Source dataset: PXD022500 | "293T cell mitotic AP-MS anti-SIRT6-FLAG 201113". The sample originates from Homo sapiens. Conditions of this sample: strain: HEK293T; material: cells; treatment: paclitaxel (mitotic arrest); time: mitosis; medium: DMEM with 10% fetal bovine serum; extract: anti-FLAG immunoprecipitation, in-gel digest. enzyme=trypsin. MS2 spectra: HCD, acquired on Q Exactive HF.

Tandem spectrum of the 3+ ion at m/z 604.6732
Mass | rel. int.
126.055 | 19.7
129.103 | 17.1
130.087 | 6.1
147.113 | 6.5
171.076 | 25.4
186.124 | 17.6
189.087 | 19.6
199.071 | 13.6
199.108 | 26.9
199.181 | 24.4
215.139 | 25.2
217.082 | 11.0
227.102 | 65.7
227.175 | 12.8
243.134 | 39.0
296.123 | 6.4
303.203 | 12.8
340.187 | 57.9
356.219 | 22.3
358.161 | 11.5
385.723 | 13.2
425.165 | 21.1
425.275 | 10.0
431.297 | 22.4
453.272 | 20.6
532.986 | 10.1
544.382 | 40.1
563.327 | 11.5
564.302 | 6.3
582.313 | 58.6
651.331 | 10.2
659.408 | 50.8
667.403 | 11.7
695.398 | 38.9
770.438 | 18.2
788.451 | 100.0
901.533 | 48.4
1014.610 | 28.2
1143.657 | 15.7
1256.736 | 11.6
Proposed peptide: ESPELLELIEDLK(cam)VK
Match probability: 0.45
Alternatives: anything else [0.55]
Ions assigned:
  129.103 y1-H2O+
  130.087 y1-NH3+
  147.113 y1+
  189.087 a2+
  199.071 b2-H2O+
  199.108 internal PE-CO
  199.181 internal LL-CO
  215.139 internal EL-CO
  217.082 b2+
  227.102 internal PE
  227.175 internal LL
  243.134 internal EL
  296.123 b3-H2O+
  340.187 internal PEL
  356.219 internal ELL
  358.161 internal IED
  385.723 y6-H2O++
  425.165 b4-H2O+
  431.297 y3+
  453.272 internal PELL
  544.382 y4+
  563.327 y9-H2O++
  582.313 internal PELLE
  651.331 b6-H2O+
  659.408 y5+
  695.398 internal PELLEL
  770.438 y6-H2O+
  788.451 y6+
  901.533 y7+
  1014.610 y8+
  1143.657 y9+
  1256.736 y10+